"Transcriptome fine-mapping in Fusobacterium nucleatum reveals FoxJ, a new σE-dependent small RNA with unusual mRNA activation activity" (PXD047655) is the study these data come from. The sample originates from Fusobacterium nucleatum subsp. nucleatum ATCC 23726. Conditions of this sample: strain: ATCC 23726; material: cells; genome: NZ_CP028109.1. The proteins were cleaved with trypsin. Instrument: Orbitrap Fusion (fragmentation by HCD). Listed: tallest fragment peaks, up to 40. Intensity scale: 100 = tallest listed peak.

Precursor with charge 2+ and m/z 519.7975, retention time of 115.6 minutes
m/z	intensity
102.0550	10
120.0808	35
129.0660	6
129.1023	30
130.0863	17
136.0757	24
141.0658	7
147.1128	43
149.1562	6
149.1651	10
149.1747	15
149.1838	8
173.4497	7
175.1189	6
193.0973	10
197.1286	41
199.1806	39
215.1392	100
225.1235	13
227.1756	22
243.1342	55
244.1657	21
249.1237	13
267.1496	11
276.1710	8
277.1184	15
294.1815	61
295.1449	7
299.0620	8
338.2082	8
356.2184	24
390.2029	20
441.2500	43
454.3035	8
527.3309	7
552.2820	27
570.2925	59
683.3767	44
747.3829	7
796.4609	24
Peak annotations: a(1) = 102.0550, Imm-F = 120.0808, y(1)-H2O = 129.1023, y(1)-NH3 = 130.0863, y(1) = 147.1128, LL-CO internal = 199.1806, a(2) = 215.1392, b(2)-H2O = 225.1235, LL internal = 227.1756, b(2) = 243.1342, EF-CO internal = 249.1237, FF-CO internal = 267.1496, y(2)-H2O = 276.1710, EF internal = 277.1184, y(2) = 294.1815, FF internal = 295.1449, b(3)-H2O = 338.2082, b(3) = 356.2184, IEF internal = 390.2029, y(3) = 441.2500, y(4)-H2O = 552.2820, y(4) = 570.2925, y(5) = 683.3767, y(6) = 796.4609
Best candidate: ELLIEFFK (prob. 0.99)
Formula: C52H79N9O13
Mass error: +0.7 ppm
Explained intensity: 79%
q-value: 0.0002
From protein: PD-(D/E)XK endonuclease-like domain-containing protein (HMPREF0397_0881, D5RCE6)
Stretches of unproven order: E1-L2